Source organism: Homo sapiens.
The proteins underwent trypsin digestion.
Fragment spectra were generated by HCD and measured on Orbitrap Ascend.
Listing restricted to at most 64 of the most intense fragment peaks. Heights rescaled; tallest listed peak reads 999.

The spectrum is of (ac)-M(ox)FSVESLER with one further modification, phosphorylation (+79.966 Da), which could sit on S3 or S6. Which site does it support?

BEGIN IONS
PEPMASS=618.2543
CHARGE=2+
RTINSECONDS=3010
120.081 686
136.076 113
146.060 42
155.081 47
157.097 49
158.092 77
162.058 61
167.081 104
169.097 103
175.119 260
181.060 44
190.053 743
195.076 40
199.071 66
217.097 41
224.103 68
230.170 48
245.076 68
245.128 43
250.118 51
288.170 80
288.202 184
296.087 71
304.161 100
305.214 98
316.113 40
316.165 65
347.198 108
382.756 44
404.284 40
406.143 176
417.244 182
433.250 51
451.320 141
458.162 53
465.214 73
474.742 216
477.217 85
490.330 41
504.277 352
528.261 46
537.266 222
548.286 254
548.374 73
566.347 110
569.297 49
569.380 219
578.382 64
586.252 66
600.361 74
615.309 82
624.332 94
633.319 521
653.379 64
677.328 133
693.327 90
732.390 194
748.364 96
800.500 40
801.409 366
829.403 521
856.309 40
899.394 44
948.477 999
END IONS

On the basis of y4 at 504.277, y5 at 633.319 and y6 at 732.390, the site that fits is S3, not S6. site: S3 | peptide: (ac)-M(ox)FS(ph)VESLER.

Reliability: 99%
Assignments:
175.119 y1 +R
304.161 y2 +E
417.244 y3 +L
504.277 y4 +S
633.319 y5 +E
732.390 y6 +V
899.394 y7 +S(ph)
190.053 b1 +(ac)-M(ox)
158.092 y1-NH3
615.309 y5-H2O
801.409 y7-H3PO4
948.477 y8-H3PO4
474.742 y8-H3PO4^2
406.143 b3-H3PO4
162.058 a1
586.252 precursor-CH4SO^2
120.081 imm F